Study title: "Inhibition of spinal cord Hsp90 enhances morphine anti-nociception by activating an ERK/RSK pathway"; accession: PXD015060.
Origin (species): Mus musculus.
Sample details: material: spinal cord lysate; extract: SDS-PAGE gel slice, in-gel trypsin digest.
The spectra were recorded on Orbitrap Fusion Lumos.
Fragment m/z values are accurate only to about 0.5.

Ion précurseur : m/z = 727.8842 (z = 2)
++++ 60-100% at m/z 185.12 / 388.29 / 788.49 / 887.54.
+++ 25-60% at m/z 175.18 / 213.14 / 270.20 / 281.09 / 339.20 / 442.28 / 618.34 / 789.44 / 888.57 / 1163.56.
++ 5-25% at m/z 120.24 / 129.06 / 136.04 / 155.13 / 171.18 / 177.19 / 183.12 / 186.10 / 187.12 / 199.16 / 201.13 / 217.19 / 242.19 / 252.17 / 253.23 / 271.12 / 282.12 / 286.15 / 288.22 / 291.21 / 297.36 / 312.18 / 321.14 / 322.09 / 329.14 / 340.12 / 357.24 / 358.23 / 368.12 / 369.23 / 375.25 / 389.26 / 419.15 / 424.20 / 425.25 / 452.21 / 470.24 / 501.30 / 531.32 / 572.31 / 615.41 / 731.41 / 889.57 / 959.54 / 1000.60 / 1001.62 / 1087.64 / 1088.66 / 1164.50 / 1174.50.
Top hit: S(ph)LSSIVGLSGVSLR, toss-up, 60% / SLS(ph)SIVGLSGVSLR, long shot, 35%
Same sequence; the site is what is uncertain.
Peak labels, taking the likeliest candidate: 175.18 -> y1+ | 183.12 -> b2-H3PO4+ | 270.20 -> y2-H2O+ or b3-H3PO4+ | 281.09 -> b2+ | 288.22 -> y2+ | 357.24 -> b4-H3PO4+ or y3-H2O+ | 358.23 -> y3-NH3+ | 368.12 -> b3+ | 375.25 -> y3+ | 470.24 -> b5-H3PO4+ | 531.32 -> y5+ | 618.34 -> y6+ | 731.41 -> y7+ | 788.49 -> y8+ | 789.44 -> y8+ 13C | 887.54 -> y9+ | 888.57 -> y9+ 13C | 1000.60 -> y10+ | 1001.62 -> y10+ 13C | 1087.64 -> y11+ | 1088.66 -> y11+ 13C